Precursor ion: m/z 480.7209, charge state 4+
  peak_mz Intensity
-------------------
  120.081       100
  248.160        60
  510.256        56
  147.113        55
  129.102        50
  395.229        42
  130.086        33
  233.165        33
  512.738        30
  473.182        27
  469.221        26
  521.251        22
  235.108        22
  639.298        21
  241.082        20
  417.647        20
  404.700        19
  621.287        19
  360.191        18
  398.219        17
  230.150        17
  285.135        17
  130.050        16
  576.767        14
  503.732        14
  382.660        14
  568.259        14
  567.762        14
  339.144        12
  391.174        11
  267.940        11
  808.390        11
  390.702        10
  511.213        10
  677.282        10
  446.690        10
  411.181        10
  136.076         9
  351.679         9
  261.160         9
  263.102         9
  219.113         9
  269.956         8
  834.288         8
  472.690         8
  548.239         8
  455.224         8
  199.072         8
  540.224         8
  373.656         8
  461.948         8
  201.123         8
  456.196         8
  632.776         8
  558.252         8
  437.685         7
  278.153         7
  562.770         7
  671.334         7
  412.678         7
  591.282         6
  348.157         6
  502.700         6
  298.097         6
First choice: LFHC(cam)LHESQEEDFTK
Est. probability: 99%
Molecular formula: C84H122N22O28S; Calculated monoisotopic mass: 1918.8520 Da; Mass error: +1.3 ppm; Bonds covered: 13 of 14; Protein match: NACHT, LRR and PYD domains-containing protein 13 (NLRP13, Q86W25); Position in protein: 638-652; Species: Homo sapiens; Residues whose order the peaks leave open: L1-F2
Peak assignments:
120.081	imm F
129.102	y1-H2O
130.086	y1-NH3
147.113	y1
230.150	y2-H2O
233.165	a2
235.108	int. DF-CO
248.160	y2
261.160	b2
263.102	int. DF
285.135	int. FH
298.097	int. HC(cam)
395.229	y3
398.219	b3
404.700	b6^2
411.181	int. HC(cam)L
469.221	b7^2
503.732	b8-H2O^2
510.256	y4
512.738	b8^2
540.224	int. C(cam)LHE
548.239	int. HC(cam)LH
558.252	b4
567.762	b9-H2O^2
568.259	b9-NH3^2
576.767	b9^2
621.287	y5-H2O
632.776	b10-NH3^2
639.298	y5
671.334	b5
808.390	b6

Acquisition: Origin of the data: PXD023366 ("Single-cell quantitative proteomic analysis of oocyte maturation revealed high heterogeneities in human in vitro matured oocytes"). This sample is of Homo sapiens origin. Recorded for this sample: material: oocyte (single cell); time: germinal vesicle stage; treatment: none (immature). The protease used was trypsin. Run on Q Exactive HF, fragmented with HCD.